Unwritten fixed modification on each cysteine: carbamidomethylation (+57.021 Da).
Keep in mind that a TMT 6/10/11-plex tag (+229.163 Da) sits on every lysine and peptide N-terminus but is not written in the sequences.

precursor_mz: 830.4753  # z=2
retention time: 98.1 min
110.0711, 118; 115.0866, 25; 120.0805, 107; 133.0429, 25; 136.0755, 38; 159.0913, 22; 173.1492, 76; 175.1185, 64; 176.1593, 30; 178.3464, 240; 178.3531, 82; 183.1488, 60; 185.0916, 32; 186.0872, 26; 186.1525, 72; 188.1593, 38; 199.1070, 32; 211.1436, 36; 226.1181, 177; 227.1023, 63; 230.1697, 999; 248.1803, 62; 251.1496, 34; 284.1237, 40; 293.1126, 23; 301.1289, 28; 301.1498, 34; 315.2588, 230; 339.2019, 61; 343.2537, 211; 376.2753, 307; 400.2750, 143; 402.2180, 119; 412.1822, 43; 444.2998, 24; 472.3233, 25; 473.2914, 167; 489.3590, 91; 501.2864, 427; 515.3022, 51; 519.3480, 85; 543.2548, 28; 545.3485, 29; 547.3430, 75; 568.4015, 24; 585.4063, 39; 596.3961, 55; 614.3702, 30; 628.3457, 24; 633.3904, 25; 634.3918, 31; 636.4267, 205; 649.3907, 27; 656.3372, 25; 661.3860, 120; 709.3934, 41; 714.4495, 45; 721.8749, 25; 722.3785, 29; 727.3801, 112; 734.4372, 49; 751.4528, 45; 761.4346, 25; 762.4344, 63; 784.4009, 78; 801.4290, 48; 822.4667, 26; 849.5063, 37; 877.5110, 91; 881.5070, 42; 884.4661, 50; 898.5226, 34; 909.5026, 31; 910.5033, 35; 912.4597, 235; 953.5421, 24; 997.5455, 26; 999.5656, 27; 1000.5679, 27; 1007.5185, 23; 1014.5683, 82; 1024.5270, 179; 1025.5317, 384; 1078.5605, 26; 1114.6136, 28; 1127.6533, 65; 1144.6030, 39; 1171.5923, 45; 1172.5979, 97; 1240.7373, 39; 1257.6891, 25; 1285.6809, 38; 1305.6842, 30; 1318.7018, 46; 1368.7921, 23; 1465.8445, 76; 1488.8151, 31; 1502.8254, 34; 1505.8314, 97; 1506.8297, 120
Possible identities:
1. LGFNTFDFIK, 99%
Precursor mass error: -4.7 ppm
Intensity explained: 39%
Bond coverage: 9 of 9
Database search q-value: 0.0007
Measured neutral mass: 1658.936 Da
Specificity: one end was not made by the enzyme
Order not fixed by the main ion series: none
Assignments: Imm-F (120.0805); intact tag (230.1697); a1 (315.2588); b1 (343.2537); y1 (376.2753); b2 (400.2750); y2 (489.3590); a3 (519.3480); b3 (547.3430); a4 (633.3904); y3 (636.4267); b4 (661.3860); a5 (734.4372); y4 (751.4528); b5 (762.4344); a6 (881.5070); y5 (898.5226); b6 (909.5026); b6 13C (910.5033); y6 (999.5656); y6 13C (1000.5679); b7 (1024.5270); b8 (1171.5923)

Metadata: Species in the dataset: Homo sapiens and Mus musculus. The digestion used trypsin. How were the spectra acquired? On LTQ Orbitrap, using HCD.